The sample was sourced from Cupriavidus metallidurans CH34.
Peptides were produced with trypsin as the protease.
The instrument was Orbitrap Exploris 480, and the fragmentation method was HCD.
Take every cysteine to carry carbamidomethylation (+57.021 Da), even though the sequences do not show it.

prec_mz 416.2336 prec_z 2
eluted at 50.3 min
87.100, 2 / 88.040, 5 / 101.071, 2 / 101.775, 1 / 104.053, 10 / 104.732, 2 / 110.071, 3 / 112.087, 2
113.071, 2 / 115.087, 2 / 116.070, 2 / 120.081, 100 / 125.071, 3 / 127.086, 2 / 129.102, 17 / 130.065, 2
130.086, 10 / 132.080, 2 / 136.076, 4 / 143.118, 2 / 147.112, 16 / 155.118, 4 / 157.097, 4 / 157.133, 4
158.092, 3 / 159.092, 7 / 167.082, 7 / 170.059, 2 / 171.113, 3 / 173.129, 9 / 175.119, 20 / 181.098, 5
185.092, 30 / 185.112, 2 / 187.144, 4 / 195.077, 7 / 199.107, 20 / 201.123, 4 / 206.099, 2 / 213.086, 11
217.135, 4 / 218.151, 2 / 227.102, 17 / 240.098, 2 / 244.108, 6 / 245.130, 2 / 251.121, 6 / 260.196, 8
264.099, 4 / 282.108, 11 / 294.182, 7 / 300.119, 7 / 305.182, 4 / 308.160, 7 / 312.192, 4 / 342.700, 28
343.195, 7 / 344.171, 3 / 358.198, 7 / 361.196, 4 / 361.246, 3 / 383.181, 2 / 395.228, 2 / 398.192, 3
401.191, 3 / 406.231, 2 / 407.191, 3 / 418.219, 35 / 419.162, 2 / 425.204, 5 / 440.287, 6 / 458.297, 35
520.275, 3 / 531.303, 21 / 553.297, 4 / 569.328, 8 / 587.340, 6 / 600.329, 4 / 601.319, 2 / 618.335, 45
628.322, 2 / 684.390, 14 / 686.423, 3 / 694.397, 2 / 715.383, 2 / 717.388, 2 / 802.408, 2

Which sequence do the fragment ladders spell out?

Precursor m/z 416.2336, charge 2+, neutral mass 830.453 Da.

y ladder, starting at 19.018 for water plus a proton, read from the C-terminus:
y1 147.112: +128.094 = K
y2 260.196: +113.084 = L/I
y3 361.246: +101.050 = T
y4 458.297: +97.051 = P
y5 587.340: +129.043 = E
y6 684.390: +97.050 = P
End of the y ladder to MH+: 147.07 = F

The matching sequence is FPEPTIK, which has a calculated mass of 830.454 Da. The ladders do not distinguish L from I.

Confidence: almost certain, 99%
Fragment assignments:
* 120.081 = immonium F
* 129.102 = y1-H2O
* 130.086 = y1-NH3
* 147.112 = y1
* 217.135 = a2
* 245.130 = b2
* 260.196 = y2
* 294.182 = int(PTI-H2O)
* 312.192 = int(PTI)
* 342.700 = y6 2+
* 361.246 = y3
* 425.204 = int(PEPT)
* 440.287 = y4-H2O
* 458.297 = y4
* 569.328 = y5-H2O
* 587.340 = y5
* 684.390 = y6
Apparently also in the isolation window: DPSLGWR/2 at m/z 415.71, with y1 175.119, b2 213.086, b3 300.119, y2 361.196, y3 418.219, y4 531.303, y5 618.335